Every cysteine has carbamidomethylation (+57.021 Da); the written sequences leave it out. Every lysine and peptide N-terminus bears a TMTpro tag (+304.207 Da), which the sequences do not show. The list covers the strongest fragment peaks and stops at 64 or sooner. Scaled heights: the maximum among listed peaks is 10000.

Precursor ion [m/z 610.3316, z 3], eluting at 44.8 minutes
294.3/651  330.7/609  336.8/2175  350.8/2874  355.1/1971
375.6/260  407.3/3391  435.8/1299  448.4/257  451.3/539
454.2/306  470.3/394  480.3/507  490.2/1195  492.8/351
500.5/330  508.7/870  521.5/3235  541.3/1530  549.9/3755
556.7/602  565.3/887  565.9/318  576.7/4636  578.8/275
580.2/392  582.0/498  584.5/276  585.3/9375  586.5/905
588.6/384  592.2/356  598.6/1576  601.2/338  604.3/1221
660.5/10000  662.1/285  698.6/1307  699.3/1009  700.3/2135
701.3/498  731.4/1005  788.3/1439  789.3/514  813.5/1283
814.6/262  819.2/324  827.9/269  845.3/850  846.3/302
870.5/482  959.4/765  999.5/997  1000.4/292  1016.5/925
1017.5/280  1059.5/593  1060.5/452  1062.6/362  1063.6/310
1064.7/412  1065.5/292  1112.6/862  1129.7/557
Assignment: ANPIIGNGGAPDTTAR
Confidence: 0.99
Modifications: only the fixed ones; Chemical formula: C71[13C]7H130N22[15N]2O26; Theoretical neutral mass: 1827.9764 Da; Error: -1.9 ppm; Bond coverage: 10 of 15; Measured neutral mass: 1827.973 Da; Cleavage: one end was not made by the enzyme; Residues whose order the peaks leave open: A1-N2, P3-I4, P11-D12, T13-A15
Annotated peaks: y4 448.4, y6 660.5, y7 731.4, y8 788.3, y9 845.3, y10 959.4, y10(2+) 480.3, y11 1016.5, y11(2+) 508.7, y12 1129.7, y12(2+) 565.3, b2 490.2, b4 700.3, b4(2+) 350.8, b5 813.5, b5(2+) 407.3, b6 870.5, b6(2+) 435.8, b8(2+) 521.5, b9(2+) 549.9, b10(2+) 585.3, b15(2+) 827.9, y11-17 999.5, y12-17 1112.6, precursor-18(3+) 604.3, b4 13C 701.3, y8 13C 789.3, b5 13C 814.6, y9 13C 846.3, y11-17 13C 1000.4, y11 13C 1017.5

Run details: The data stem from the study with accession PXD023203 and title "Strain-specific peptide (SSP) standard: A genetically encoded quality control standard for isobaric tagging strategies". Species: Mus musculus. Recorded for this sample: material: liver; mixed channels: liver from 8 mouse strains (129S1/SvImJ, A/J, C57BL/6J, CAST/EiJ, NOD/ShiLtJ, NZO/HlLtJ, PWK/PhJ, WSB/EiJ). The protein sample was treated with trypsin for digestion. How were the spectra acquired? On Orbitrap Eclipse, using CID. The fragment scans are low resolution (about ±0.5 m/z).